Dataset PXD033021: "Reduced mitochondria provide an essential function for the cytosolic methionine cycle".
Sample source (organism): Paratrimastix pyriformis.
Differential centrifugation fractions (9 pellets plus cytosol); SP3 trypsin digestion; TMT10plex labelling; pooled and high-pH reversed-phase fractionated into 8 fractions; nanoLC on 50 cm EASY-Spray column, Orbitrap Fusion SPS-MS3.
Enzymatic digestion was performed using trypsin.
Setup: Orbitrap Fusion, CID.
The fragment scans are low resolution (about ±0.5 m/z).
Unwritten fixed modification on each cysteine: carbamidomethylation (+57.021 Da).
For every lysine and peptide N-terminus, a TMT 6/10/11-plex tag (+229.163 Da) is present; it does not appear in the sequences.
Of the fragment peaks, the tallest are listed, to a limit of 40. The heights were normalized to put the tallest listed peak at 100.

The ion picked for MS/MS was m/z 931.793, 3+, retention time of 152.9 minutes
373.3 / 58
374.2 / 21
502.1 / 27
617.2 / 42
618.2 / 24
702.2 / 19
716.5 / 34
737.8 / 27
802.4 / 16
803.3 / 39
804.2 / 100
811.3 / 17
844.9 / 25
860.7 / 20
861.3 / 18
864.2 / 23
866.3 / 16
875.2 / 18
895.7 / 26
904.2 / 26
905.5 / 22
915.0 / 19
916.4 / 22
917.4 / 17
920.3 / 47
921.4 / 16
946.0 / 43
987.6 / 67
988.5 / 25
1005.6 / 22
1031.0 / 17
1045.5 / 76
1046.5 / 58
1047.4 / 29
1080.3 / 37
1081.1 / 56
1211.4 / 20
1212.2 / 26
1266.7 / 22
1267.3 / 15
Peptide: EVCGQLEPLFAEWTTSVDEPTR (90%)
Modifications: only the fixed ones | Matched intensity: 40% | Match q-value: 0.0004 | Protein: Uncharacterized protein (PAPYR_3084, A0ABQ8UNR6) | Location: 124-145
Fragment assignments: 1045.5 = b7, 373.3 = y3, 1046.5 = b7 isotope, 617.2 = y5, 803.3 = y7 or b5, 716.5 = y6, 502.1 = y4, 737.8 = b11++, 904.2 = y8, 1005.6 = y9, 916.4 = b6, 374.2 = y3 isotope, 1211.4 = b19++, 875.2 = y15++, 802.4 = b12++